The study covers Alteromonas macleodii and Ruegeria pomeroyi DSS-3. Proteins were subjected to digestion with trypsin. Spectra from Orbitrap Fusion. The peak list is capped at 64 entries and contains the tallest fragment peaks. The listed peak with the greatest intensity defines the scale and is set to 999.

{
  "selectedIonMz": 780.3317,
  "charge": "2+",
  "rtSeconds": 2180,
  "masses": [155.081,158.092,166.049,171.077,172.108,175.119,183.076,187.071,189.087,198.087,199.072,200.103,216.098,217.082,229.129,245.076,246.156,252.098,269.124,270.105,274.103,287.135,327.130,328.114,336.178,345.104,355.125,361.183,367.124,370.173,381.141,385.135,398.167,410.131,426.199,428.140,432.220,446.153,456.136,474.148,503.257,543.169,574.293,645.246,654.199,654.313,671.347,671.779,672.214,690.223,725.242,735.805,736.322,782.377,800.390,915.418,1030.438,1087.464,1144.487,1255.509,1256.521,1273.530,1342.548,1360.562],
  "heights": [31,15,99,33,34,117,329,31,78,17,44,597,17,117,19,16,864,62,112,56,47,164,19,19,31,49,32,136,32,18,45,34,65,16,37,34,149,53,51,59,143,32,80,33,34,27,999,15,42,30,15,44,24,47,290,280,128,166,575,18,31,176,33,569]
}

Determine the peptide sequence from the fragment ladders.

Precursor m/z 780.3317, charge 2+, neutral mass 1558.649 Da.

y ladder as read from the C-terminus, with water plus a proton (19.018) as the base:
y1 175.119: +156.101 = R
y2 246.156: +71.037 = A
y3 361.183: +115.027 = D
y4 432.220: +71.037 = A
y5 503.257: +71.037 = A
y6 574.293: +71.036 = A
y7 671.347: +97.054 = P
y8 800.390: +129.043 = E
y9 915.418: +115.028 = D
y10 1030.438: +115.020 = D
y11 1087.464: +57.026 = G
y12 1144.487: +57.023 = G
y13 1273.530: +129.043 = E
y14 1360.562: +87.032 = S
From: last y ion; to: whole peptide (MH+); difference: 199.09 = a gap that fits A + Q (order open)

b ladder, read from the N-terminal end, beginning with a proton (1.007):
b2 200.103: +199.096 = a gap that fits A + Q (order open)
b3 287.135: +87.032 = S
b ion 645.246: +358.111 = an open gap

These singly charged ions give only part of the sequence: <199.096>SEGGDDEPAAADAR.

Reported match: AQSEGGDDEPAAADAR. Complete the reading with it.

- AQ: calculated 199.096, observed 199.096
The whole peptide comes to 1558.650 Da, against 1558.649 measured.

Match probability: 0.99
Peak assignments: 175.119 -> y1+; 246.156 -> y2+; 361.183 -> y3+; 432.220 -> y4+; 503.257 -> y5+; 574.293 -> y6+; 671.347 -> y7+; 800.390 -> y8+; 915.418 -> y9+; 1030.438 -> y10+; 1087.464 -> y11+; 1144.487 -> y12+; 1273.530 -> y13+; 1360.562 -> y14+; 200.103 -> b2+; 287.135 -> b3+; 645.246 -> b7+; 158.092 -> y1-NH3+; 229.129 -> y2-NH3+; 782.377 -> y8-H2O+; 1255.509 -> y13-H2O+; 1342.548 -> y14-H2O+; 671.779 -> y14-H2O++; 735.805 -> y15-H2O++; 183.076 -> b2-NH3+; 269.124 -> b3-H2O+; 270.105 -> b3-NH3+; 398.167 -> b4-H2O+; 172.108 -> a2+; 187.071 -> internal EG; 189.087 -> internal SE-CO; 198.087 -> internal QS-H2O; 199.072 -> internal SE-H2O; 216.098 -> internal QS; 217.082 -> internal SE; 245.076 -> internal DE; 274.103 -> internal SEG; 345.104 -> internal GGDD; 426.199 -> internal PAAAD